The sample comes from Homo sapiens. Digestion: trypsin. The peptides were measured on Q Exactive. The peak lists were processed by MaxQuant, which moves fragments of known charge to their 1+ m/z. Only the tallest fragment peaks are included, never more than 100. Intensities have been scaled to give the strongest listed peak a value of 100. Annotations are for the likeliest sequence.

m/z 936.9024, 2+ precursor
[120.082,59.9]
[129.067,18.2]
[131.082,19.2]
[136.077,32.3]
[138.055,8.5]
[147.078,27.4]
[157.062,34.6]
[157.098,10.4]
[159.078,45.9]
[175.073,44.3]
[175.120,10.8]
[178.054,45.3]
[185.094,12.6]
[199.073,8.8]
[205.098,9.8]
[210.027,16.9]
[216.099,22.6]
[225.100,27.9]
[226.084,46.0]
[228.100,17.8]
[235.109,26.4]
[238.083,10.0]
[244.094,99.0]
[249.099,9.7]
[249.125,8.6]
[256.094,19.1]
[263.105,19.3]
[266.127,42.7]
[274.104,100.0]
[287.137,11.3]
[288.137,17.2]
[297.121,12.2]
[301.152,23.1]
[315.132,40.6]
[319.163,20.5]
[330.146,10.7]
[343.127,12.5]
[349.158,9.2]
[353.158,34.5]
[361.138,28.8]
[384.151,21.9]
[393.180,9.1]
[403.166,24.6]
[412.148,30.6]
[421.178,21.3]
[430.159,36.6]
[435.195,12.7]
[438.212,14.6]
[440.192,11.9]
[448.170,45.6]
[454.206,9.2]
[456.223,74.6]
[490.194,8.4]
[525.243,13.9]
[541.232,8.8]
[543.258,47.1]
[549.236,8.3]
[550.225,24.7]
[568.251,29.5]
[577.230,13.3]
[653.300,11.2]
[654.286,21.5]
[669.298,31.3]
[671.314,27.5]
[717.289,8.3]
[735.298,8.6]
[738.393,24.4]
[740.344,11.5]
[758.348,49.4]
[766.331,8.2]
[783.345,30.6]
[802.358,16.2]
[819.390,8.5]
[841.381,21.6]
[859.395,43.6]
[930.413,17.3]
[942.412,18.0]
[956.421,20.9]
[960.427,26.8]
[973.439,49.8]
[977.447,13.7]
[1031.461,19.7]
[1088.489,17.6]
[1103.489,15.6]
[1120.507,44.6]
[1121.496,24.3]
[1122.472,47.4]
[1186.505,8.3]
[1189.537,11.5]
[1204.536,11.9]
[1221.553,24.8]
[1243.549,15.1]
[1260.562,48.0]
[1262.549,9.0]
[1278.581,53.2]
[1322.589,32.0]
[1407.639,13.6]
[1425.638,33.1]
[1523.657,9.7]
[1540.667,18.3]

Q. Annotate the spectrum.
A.
319.16,y3 +QTA
456.22,y4 +H
543.26,y5 +S
671.31,y6 +Q
758.35,y7 +S
859.40,y8 +T
973.44,y9 +N
1120.51,y10 +F
1221.55,y11 +T
1278.58,y12 +G
1425.64,y13 +F
1540.67,y14 +D
175.07,b2 +SS
448.17,b5 +SAD
301.15,y3-H2O
438.21,y4-H2O
525.24,y5-H2O
653.30,y6-H2O
654.29,y6-NH3
740.34,y7-H2O
841.38,y8-H2O
956.42,y9-NH3
1103.49,y10-NH3
1204.54,y11-NH3
1260.56,y12-H2O
1407.64,y13-H2O
1523.66,y14-NH3
157.06,b2-H2O
244.09,b3-H2O
315.13,b4-H2O
430.16,b5-H2O
577.23,b6-H2O
735.30,b8-H2O
147.08,a2
131.08,int. SA-CO
159.08,int. SA
205.10,int. FG
216.10,int. NT
225.10,int. SH
235.11,int. DF-CO
249.13,int. TF
256.09,int. SAD-H2O
263.11,int. DF
266.13,int. HQ
274.10,int. SAD
353.16,int. QSH
361.14,int. SSAD
440.19,int. SQSH
454.21,int. SHQT
120.08,immonium F

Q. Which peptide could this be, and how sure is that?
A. SSSADFGTFNTSQSHQTA
Certainty: 0.99

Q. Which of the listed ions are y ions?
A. y3, y4, y5, y6, y7, y8, y9, y10, y11, y12, y13 and y14.

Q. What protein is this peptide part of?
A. Arf-GAP domain and FG repeat-containing protein 1 (AGFG1, P52594), residues 291 to 308.

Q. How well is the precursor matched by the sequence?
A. That is an error of -1.0 ppm, since the calculated m/z is 936.9034.